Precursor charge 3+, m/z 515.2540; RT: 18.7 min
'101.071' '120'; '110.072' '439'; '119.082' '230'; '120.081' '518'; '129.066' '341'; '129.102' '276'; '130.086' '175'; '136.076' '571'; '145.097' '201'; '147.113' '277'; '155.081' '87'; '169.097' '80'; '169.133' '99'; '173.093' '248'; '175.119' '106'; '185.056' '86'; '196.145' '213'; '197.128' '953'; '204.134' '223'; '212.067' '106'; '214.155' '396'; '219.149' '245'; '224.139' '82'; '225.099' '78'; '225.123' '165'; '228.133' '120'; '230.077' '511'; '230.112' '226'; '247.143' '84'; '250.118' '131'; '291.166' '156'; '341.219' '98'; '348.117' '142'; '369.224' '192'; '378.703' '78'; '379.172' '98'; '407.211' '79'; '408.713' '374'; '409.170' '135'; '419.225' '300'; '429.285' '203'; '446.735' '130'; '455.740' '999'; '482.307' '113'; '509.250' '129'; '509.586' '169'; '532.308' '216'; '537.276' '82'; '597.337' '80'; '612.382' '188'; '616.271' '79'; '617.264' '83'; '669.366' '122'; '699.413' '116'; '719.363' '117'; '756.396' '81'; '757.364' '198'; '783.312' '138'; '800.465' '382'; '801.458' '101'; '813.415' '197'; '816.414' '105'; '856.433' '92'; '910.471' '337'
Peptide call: QIDNYPGSHIGASGK, 99%
PTMs: none
Formula: C66H102N20O23
Mass error: -1.6 ppm
Intensity explained: 54%
Termini: one end was not made by the enzyme
Marked peaks:
'101.071' '120' a_1; '110.072' '439' immonium H; '119.082' '230' n/a; '120.081' '518' n/a; '129.066' '341' int. GA; '129.102' '276' y_1-H2O; '130.086' '175' y_1-NH3; '136.076' '571' immonium Y; '145.097' '201' n/a; '147.113' '277' y_1; '155.081' '87' int. PG; '169.097' '80' n/a; '169.133' '99' n/a; '173.093' '248' y_4-NH3++; '175.119' '106' n/a; '185.056' '86' n/a; '196.145' '213' n/a; '197.128' '953' n/a; '204.134' '223' y_2; '212.067' '106' n/a; '214.155' '396' a_2; '219.149' '245' n/a; '224.139' '82' b_2-H2O; '225.099' '78' int. SH; '225.123' '165' b_2-NH3; '228.133' '120' n/a; '230.077' '511' int. DN; '230.112' '226' n/a; '247.143' '84' n/a; '250.118' '131' n/a; '291.166' '156' y_3; '341.219' '98' n/a; '348.117' '142' n/a; '369.224' '192' n/a; '378.703' '78' y_8++; '379.172' '98' int. PGSH; '407.211' '79' y_9++; '408.713' '374' n/a; '409.170' '135' n/a; '419.225' '300' y_5; '429.285' '203' n/a; '446.735' '130' y_10-H2O++; '455.740' '999' y_10++; '482.307' '113' n/a; '509.250' '129' precursor-H2O+++; '509.586' '169' precursor-H2O+++ M+1; '532.308' '216' y_6; '537.276' '82' y_11++; '597.337' '80' n/a; '612.382' '188' n/a; '616.271' '79' b_5-H2O; '617.264' '83' n/a; '669.366' '122' y_7; '699.413' '116' n/a; '719.363' '117' n/a; '756.396' '81' y_8; '757.364' '198' n/a; '783.312' '138' n/a; '800.465' '382' n/a; '801.458' '101' n/a; '813.415' '197' y_9; '816.414' '105' n/a; '856.433' '92' n/a; '910.471' '337' y_10

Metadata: Enzyme: trypsin. Spectra were recorded on Q Exactive HF using HCD fragmentation.